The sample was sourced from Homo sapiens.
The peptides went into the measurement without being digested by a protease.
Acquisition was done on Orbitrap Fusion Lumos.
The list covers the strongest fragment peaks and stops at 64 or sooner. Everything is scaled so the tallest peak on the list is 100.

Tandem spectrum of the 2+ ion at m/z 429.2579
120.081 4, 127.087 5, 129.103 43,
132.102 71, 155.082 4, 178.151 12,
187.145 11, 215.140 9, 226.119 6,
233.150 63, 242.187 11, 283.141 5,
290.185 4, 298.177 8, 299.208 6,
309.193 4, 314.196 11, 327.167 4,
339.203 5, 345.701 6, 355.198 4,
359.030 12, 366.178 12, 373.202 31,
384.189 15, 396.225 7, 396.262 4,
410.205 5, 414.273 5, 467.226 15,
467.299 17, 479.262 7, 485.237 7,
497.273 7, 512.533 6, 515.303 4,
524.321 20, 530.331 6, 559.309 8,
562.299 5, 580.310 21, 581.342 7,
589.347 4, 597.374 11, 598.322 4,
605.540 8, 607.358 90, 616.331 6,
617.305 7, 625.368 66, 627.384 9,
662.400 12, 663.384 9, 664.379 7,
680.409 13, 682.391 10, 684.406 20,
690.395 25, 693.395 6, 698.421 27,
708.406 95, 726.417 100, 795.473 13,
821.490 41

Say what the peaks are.
- y1, 132.10
- y2, 233.15
- y6, 559.31
- y7, 616.33
- b2, 242.19
- b3, 299.21
- b4, 396.26
- b5, 467.30
- b6, 524.32
- b7, 625.37
- b8, 726.42
- y2-H2O, 215.14
- y7-H2O, 598.32
- b7-H2O, 607.36
- b8-H2O, 708.41
- b8-NH3^2+, 355.20
- a7, 597.37
- a8, 698.42
- int(GP-CO), 127.09
- int(GP), 155.08
- int(GPA), 226.12
- int(GPAG), 283.14
- int(PAGT), 327.17
- int(LGPA), 339.20

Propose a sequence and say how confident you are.
- KLGPAGTTI, probability 99%

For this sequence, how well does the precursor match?
The mass error is -0.7 ppm, as the calculated m/z is 429.2582.

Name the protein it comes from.
Erythroid differentiation-related factor 1 (EDRF1, Q3B7T1), residues 86 to 94.

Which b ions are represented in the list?
b2, b3, b4, b5, b6, b7 and b8.